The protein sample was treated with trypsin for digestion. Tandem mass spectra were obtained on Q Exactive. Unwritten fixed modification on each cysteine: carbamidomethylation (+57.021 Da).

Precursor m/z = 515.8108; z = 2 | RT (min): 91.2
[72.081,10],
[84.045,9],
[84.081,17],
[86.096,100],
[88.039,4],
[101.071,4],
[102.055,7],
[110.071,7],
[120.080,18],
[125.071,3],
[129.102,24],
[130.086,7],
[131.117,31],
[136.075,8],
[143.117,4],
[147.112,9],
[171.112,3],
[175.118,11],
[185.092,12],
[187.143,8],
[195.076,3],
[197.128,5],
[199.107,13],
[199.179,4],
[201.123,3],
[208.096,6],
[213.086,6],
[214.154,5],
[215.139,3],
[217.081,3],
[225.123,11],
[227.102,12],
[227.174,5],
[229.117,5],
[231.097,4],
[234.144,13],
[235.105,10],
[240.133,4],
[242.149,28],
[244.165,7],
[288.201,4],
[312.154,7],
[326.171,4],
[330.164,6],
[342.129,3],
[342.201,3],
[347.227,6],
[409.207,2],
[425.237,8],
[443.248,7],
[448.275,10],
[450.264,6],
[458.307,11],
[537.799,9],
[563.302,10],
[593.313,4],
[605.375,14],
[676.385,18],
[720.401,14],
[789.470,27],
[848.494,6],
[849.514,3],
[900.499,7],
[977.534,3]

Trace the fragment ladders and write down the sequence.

The precursor, m/z 515.8108 with charge state 2+, has neutral mass 1029.607 Da.

y-ion series, C-terminus onward, starting at 19.018 (water plus a proton):
y1 147.112: +128.094 = K
y2 234.144: +87.032 = S
y3 347.227: +113.083 = L/I
y4 448.275: +101.048 = T
y5 563.302: +115.027 = D
y6 676.385: +113.083 = L/I
y7 789.470: +113.085 = L/I
From the final y ion to the whole peptide (MH+): 241.14 = a gap that may be L/I + Q (this step gives no order)

These singly charged ions give only part of the sequence: (241.14 Da)LLDTLSK. Any L could be I.

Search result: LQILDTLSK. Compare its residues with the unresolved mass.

Gap 241.14 -> LQ (241.143)
Peptide mass: 1029.607 Da (calculated).

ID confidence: very high
Fragment annotation: y1 at 147.11, y2 at 234.14, y3 at 347.23, y4 at 448.28, y5 at 563.30, y6 at 676.39, y7 at 789.47, b2 at 242.15, y1-H2O at 129.10, y1-NH3 at 130.09, y8-NH3 at 900.50, y8-H2O 2+ at 450.26, b2-NH3 at 225.12, a2 at 214.15, int TL-CO at 187.14, int TL-H2O at 197.13, int IL-CO at 199.18, int LS at 201.12, int TL at 215.14, int DT at 217.08, int IL at 227.17, int LD at 229.12, int LDT-H2O at 312.15, int LDT at 330.16, int ILD at 342.20, int ILDT at 443.25, Q-NH3 immonium at 84.05, K-NH3 immonium at 84.08, L/I immonium at 86.10, D immonium at 88.04, Q immonium at 101.07
Another precursor seems to contribute: DPEEPEKDFGLLR/3 at m/z 515.59, with y1 at 175.12, b2 at 213.09, y2 at 288.20, b3 at 342.13, y4 at 458.31, y5 at 605.38, y6 at 720.40, y7 at 848.49, y8 at 977.53